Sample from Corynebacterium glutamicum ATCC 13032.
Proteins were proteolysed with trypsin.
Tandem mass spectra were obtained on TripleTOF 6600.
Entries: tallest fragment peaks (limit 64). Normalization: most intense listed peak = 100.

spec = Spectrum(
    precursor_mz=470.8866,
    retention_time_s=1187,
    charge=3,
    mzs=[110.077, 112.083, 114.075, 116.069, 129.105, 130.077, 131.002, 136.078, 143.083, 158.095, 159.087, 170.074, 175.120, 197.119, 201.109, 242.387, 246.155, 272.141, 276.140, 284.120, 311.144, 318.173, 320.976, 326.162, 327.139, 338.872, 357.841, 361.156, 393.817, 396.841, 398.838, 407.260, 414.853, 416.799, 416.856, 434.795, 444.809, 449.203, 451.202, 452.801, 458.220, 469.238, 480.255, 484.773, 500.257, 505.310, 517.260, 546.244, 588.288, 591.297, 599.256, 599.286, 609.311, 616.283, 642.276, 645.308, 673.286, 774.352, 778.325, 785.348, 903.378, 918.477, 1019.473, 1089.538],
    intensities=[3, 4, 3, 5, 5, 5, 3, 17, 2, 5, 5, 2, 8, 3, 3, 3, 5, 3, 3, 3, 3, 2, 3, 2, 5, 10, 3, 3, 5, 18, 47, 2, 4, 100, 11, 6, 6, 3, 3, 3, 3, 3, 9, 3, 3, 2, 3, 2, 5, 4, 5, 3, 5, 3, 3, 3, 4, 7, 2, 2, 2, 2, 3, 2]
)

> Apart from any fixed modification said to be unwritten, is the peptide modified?
No, there is none to report.

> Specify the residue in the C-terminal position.
Arginine, symbol R.

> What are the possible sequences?
WRDSAGEEYAAR - high, 99%

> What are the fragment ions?
Y immonium = 136.078, y1-NH3 = 158.095, y1 = 175.120, y2 = 246.155, b2-NH3 = 326.162, y6-NH3++ = 361.156, b3 = 458.220, y4 = 480.255, a5 = 588.288, y5-H2O = 591.297, b5-NH3 = 599.256, y5 = 609.311, b5 = 616.283, y7-NH3 = 778.325